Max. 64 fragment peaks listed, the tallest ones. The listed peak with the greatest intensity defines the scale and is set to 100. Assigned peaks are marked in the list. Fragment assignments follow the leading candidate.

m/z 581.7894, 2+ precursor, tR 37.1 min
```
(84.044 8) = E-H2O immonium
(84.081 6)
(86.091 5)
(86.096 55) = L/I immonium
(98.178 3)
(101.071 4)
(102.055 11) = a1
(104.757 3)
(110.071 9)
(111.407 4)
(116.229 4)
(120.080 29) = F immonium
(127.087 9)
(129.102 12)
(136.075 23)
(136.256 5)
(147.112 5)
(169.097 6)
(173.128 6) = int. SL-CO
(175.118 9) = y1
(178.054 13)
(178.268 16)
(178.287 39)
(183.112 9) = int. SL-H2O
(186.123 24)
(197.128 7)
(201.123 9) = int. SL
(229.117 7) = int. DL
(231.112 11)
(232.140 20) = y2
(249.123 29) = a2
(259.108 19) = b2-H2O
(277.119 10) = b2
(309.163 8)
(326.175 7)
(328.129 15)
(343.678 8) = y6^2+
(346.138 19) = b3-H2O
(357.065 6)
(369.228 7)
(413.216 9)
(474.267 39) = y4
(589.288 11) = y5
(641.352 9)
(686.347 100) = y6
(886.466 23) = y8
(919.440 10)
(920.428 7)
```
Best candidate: EFSLPDLEGR - 99%
Calculated mass: 1161.5666 Da
Explained intensity: 59%
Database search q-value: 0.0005
Protein: 26S proteasome regulatory subunit 7 (PSMC2, P35998)
Residues: 342-351
Species: Homo sapiens
Stretches of unproven order: E1-F2, S3-L4, L7-E8

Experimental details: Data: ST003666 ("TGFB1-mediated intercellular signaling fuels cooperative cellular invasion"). The origin of the sample is Homo sapiens. Conditioned media from leader and follower cultures; label-free LC-MS/MS proteomics on Orbitrap Fusion Lumos, searched against human UniProtKB/Swiss-Prot. Enzyme: trypsin. For these measurements the instrument was Thermo Orbitrap Fusion Lumos Tribrid and fragmentation was done by HCD.